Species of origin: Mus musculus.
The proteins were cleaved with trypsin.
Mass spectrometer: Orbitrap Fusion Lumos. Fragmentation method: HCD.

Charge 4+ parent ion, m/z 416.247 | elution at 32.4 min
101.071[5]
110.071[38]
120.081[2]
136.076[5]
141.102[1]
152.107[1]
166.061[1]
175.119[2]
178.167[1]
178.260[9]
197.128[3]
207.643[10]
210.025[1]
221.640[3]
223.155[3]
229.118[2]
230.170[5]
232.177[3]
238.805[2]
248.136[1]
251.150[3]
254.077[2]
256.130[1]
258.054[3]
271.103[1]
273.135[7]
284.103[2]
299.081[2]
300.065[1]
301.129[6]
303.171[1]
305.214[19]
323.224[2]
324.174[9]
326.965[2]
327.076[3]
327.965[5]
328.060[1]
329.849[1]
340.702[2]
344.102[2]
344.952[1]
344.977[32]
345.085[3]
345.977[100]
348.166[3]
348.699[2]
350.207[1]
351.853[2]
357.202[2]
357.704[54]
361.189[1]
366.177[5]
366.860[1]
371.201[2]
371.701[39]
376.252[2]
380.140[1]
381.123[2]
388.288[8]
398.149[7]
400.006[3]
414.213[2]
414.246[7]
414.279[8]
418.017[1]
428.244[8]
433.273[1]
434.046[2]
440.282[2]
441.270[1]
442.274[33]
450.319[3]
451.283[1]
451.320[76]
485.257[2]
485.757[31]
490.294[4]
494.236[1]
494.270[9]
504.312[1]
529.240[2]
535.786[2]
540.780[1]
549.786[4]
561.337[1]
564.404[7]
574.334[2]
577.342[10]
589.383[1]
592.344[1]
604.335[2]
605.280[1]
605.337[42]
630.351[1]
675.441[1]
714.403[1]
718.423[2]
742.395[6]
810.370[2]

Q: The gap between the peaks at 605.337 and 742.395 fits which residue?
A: It works out to 137.058, which fits histidine (H) (residue mass 137.059).

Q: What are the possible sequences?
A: {"(+304.21)-HYHIDQLK(+304.21)": "firm"}

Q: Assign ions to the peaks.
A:
451.320  y(1)
564.404  y(2)
442.274  b(1)
221.640  b(1)^2
605.337  b(2)
303.171  b(2)^2
742.395  b(3)
371.701  b(3)^2
248.136  b(3)^3
428.244  b(4)^2
485.757  b(5)^2
324.174  b(5)^3
549.786  b(6)^2
366.860  b(6)^3
675.441  y(3)-NH3
540.780  b(6)-H2O^2
414.279  a(1)
577.342  a(2)
714.403  a(3)
223.155  int(HI-CO)
229.118  int(ID)
251.150  int(HI)
273.135  int(YH-CO)
301.129  int(YH)
366.177  int(HID)
414.213  int(YHI)
494.236  int(HIDQ)
529.240  int(YHID)
101.071  Q immonium
110.071  H immonium
136.076  Y immonium
305.214  intact tag

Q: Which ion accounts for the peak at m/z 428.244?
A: It is b(4)^2 at m/z 428.244: the first 4 residues (HYHI), charge 2+.

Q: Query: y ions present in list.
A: y1 and y2.

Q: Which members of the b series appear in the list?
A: b1, b2, b3, b4, b5 and b6.